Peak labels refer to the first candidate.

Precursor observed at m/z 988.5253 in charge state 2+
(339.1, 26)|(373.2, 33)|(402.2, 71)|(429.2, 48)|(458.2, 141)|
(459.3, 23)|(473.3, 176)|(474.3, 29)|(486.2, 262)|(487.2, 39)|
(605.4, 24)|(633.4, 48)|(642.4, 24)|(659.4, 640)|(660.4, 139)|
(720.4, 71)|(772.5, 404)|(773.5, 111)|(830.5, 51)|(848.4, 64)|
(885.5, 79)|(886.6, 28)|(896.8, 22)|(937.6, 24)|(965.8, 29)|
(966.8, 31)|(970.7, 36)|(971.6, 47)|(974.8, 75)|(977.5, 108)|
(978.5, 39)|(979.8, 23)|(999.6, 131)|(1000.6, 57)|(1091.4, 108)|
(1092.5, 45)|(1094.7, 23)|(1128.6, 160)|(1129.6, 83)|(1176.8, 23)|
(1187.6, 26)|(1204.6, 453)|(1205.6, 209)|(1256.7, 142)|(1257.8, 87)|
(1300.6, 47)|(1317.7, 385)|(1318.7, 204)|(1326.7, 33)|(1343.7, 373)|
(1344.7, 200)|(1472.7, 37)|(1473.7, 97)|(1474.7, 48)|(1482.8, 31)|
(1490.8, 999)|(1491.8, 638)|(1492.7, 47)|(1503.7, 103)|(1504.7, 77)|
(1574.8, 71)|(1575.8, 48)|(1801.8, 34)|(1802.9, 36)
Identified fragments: 659.4: y6, 772.5: y7 +L, 885.5: y8 +L, 1318.7: y12, 1091.4: b10, 1204.6: b11 +L, 1317.7: b12 +L, 642.4: y6-17, 473.3: b9-18^2+, 1187.6: b11-17, 660.4: y6 isotope, 773.5: y7 isotope, 886.6: y8 isotope, 1092.5: b10 isotope, 1205.6: b11 isotope
First choice: RVMSSPSAM(+15.99)KLLPNMAVK
Estimated confidence: 80%
Precursor neutral mass: 1975.036 Da

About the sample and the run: Taxonomy: Homo sapiens. Sample conditions: clinical group: degenerated disc. The proteins were cleaved with trypsin. Acquired on LTQ Orbitrap Velos with CID. Low-resolution MS/MS; allow 0.5 m/z on fragment masses.